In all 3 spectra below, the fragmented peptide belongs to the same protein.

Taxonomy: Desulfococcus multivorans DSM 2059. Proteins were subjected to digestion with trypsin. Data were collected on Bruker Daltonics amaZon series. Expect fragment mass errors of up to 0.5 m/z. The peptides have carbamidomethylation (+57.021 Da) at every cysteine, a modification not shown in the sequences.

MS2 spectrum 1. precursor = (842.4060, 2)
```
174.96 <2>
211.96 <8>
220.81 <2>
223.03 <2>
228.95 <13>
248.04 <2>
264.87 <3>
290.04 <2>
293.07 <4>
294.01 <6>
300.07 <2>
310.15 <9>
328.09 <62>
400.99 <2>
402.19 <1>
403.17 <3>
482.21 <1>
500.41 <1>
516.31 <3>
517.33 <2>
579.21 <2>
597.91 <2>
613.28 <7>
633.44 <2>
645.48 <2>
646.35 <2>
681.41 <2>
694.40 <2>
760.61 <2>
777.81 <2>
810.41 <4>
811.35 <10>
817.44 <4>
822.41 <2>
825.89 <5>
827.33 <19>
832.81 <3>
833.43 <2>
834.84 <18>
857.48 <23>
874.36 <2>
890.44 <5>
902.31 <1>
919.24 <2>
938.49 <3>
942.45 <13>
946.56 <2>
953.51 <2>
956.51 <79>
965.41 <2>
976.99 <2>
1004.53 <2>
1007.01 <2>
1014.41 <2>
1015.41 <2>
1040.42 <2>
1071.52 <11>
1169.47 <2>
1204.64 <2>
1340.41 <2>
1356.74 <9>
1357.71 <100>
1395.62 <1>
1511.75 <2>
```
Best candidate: NNVPGMDVPDEIIDR (99%)
Fragment matches:
b(2)-NH3+	211.96
b(2)+	228.95
b(3)-H2O+	310.15
b(3)+	328.09
y(3)+	403.17
b(5)+	482.21
y(4)+	516.31
b(6)+	613.28
y(5)+	645.48
b(8)-NH3+	810.41
b(8)+	827.33
precursor-H2O++	833.43
y(7)+	857.48
y(8)-H2O+	938.49
y(8)+	956.51
y(9)+	1071.52
y(12)+	1356.74

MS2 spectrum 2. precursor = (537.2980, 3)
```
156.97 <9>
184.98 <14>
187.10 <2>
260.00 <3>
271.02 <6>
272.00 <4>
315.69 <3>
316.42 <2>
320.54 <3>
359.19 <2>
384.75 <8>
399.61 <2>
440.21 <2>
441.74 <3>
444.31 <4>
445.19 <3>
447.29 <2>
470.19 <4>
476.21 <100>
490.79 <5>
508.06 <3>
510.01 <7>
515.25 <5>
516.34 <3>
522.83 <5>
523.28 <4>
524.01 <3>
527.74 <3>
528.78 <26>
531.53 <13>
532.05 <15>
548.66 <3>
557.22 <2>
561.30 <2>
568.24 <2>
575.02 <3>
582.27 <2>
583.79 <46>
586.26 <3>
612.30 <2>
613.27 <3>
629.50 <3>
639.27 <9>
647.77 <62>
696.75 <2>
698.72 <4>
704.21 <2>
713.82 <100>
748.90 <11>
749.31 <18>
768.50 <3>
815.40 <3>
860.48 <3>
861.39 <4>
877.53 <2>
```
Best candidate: LAMQADVLGASAHGIR (99%)
Fragment matches:
y(1)-H2O+ or a(2)+	156.97
b(2)+	184.98
y(8)++	384.75
b(4)+	444.31
y(14)+++	476.21
y(10)++	490.79
b(5)+	515.25
precursor-H2O+++	531.53
y(12)++	583.79
b(6)-H2O+	612.30
b(6)-NH3+	613.27
y(13)-H2O++ or y(13)-NH3++	639.27
y(13)++	647.77
y(14)++	713.82
y(15)++	749.31
y(8)+	768.50

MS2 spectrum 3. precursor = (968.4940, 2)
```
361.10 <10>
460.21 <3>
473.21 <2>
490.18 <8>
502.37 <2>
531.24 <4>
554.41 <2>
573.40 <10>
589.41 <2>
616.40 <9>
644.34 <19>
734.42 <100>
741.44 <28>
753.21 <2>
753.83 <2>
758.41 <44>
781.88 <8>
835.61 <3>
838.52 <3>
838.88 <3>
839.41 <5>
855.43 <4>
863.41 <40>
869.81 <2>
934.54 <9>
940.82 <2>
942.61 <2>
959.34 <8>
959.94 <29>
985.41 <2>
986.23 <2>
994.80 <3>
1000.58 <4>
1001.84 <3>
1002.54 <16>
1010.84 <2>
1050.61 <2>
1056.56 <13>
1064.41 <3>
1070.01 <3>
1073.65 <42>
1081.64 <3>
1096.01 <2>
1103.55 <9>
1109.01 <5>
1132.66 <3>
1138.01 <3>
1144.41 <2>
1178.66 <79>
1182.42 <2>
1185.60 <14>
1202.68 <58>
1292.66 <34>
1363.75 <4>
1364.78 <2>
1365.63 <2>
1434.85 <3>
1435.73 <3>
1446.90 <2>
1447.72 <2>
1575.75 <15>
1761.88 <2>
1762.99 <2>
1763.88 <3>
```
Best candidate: IFIGAAANPFAEPFEWR (99%)
Fragment matches:
y(2)+	361.10
y(3)-NH3+	473.21
y(3)+	490.18
b(5)+	502.37
b(6)+	573.40
a(7)+	616.40
b(7)+	644.34
y(5)+	734.42
b(8)-NH3+	741.44
b(8)+	758.41
y(14)++	781.88
b(9)+	855.43
y(6)+	863.41
y(7)+	934.54
precursor-H2O++	959.34
b(10)-NH3+	985.41
b(10)+	1002.54
b(11)-NH3+	1056.56
b(11)+	1073.65
y(8)+	1081.64
y(9)+	1178.66
b(12)-NH3+	1185.60
b(12)+	1202.68
y(10)+	1292.66
y(11)+	1363.75
y(11)+ isotope	1364.78
y(12)+	1434.85
y(12)+ isotope	1435.73
b(14)+	1446.90
b(14)+ isotope	1447.72
b(15)+	1575.75
b(16)+	1761.88
b(16)+ isotope	1762.99

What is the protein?
Methylenetetrahydrofolate reductase (dsmv_0357, S7TNZ8).

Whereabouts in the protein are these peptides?
LAMQADVLGASAHGIR (87-102), IFIGAAANPFAEPFEWR (156-172), NNVPGMDVPDEIIDR (234-248).

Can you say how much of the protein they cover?
15%, that is 48 of 313 residues.